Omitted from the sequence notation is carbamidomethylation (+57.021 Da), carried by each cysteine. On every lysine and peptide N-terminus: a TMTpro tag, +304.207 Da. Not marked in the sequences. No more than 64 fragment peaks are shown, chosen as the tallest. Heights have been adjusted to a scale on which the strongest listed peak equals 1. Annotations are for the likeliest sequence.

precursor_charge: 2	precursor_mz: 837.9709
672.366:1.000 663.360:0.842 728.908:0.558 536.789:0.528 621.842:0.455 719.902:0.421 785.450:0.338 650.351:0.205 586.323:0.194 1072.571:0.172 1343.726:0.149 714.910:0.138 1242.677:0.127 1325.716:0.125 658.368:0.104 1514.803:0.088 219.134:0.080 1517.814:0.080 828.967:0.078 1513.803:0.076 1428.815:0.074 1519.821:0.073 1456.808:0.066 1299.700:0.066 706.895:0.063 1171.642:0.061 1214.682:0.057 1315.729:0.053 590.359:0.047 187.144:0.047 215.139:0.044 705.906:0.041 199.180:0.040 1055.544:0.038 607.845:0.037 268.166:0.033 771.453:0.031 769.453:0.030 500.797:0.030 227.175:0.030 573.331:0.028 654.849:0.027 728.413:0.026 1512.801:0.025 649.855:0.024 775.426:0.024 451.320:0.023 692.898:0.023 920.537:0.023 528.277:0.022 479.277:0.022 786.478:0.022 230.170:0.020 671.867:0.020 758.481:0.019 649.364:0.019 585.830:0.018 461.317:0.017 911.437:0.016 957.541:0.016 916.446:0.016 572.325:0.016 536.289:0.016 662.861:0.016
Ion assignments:
ion	m/z
y(2) +LS	219.134
b(1) +R	461.317
b(2) +E	590.359
b(4) +PV	786.478
b(6) +GN	957.541
b(6)²⁺	479.277
b(7) +D	1072.571
b(7)²⁺	536.789
b(8) +V	1171.642
b(8)²⁺	586.323
b(9) +A	1242.677
b(9)²⁺	621.842
b(10) +T	1343.726
b(10)²⁺	672.366
b(11) +I	1456.808
b(11)²⁺	728.908
b(12)²⁺ +L	785.450
b(2)-NH3	573.331
b(4)-NH3	769.453
b(7)-NH3	1055.544
b(7)-NH3²⁺	528.277
b(10)-H2O	1325.716
b(10)-H2O²⁺	663.360
b(11)-H2O²⁺	719.902
a(4)	758.481
a(9)	1214.682
a(10)	1315.729
a(11)	1428.815
precursor-H2O²⁺	828.967
int TI-CO	187.144
int IL-CO	199.180
int TI	215.139
int IL	227.175
Best match: REPVGNDVATILS, probability 99%
Modified residues: only the fixed ones | Chemical formula: C66[13C]7H124N18[15N]2O24 | Monoisotopic mass: 1673.9273 Da | Cleavages seen: 10 of 12 | Protein: Actin-binding protein WASF3 (Wasf3, Q8VHI6) | Position in protein: 466-478 | Residues the ladder does not order: P3-V4, G5-N6

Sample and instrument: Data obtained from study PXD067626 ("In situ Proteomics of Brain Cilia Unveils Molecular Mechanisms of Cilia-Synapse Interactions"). Source organism: Mus musculus. Experimental condition: extract: streptavidin-enriched biotinylated proteins; fraction: fraction 4. The peptides result from digestion with trypsin. MS2 fragmentation method: HCD.